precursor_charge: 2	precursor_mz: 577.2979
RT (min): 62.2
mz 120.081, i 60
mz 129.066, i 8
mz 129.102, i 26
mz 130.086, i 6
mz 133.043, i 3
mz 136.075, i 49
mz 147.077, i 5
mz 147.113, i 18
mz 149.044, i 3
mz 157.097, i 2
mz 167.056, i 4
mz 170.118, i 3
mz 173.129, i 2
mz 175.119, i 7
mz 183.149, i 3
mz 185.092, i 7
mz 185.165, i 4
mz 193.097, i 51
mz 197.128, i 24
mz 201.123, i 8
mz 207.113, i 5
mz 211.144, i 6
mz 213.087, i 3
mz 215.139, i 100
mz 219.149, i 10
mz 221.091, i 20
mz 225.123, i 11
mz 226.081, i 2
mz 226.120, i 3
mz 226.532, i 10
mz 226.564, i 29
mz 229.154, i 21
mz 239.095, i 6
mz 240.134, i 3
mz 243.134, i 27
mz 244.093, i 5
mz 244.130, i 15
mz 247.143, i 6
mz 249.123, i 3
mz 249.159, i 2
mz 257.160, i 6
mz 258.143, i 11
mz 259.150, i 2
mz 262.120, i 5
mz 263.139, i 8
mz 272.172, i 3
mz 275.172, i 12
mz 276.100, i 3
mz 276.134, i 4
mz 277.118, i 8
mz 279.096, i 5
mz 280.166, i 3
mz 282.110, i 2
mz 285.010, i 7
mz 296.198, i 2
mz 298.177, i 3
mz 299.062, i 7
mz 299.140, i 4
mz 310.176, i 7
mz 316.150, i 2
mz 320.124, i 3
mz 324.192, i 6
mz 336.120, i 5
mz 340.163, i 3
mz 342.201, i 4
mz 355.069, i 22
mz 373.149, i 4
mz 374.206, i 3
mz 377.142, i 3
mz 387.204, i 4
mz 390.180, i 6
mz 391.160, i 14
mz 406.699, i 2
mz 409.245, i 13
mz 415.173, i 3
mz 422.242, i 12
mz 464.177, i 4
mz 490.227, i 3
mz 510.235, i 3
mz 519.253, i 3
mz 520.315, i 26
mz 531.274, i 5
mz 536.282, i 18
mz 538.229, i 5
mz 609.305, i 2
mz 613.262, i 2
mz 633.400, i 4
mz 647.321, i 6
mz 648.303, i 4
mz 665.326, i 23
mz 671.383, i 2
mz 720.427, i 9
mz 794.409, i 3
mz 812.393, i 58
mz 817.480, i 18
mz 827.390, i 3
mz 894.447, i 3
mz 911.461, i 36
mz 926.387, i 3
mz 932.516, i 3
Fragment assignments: 120.081 = immonium F | 129.102 = y1-H2O | 130.086 = y1-NH3 | 147.113 = y1 | 215.139 = a2 | 219.149 = VF-CO internal | 225.123 = b2-H2O | 226.081 = EN-H2O internal | 243.134 = b2 | 244.093 = EN internal | 247.143 = VF internal | 249.123 = FE-CO internal | 257.160 = y2-H2O | 258.143 = y2-NH3 | 262.120 = NF internal | 275.172 = y2 | 276.134 = FQ internal | 277.118 = FE internal | 324.192 = b3-H2O | 342.201 = b3 | 373.149 = FEN-H2O internal | 391.160 = FEN internal | 406.699 = y6++ | 422.242 = y3 | 490.227 = VFEN internal | 519.253 = y4-NH3 | 536.282 = y4 | 538.229 = FENF internal | 647.321 = y5-H2O | 648.303 = y5-NH3 | 665.326 = y5 | 812.393 = y6 | 911.461 = y7
Possible peptides:
1. EIVFENFQK - 0.99
PTMs: none | Formula: C54H80N12O16 | Theoretical neutral mass: 1152.5815 Da | Error: -0.2 ppm | Share of listed intensity explained: 50% | Protein's organism: Fervidobacterium changbaicum | Measured neutral mass: 1152.581 Da | Residues the ladder does not order: E1-I2

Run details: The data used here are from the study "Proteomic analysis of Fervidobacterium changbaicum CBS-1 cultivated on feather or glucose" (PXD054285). This one is from Fervidobacterium changbaicum. Experimental condition: strain: CBS-1; genome: CP026721. Enzyme used for proteolysis: trypsin. The experiment used Orbitrap Exploris 480 as its mass spectrometer.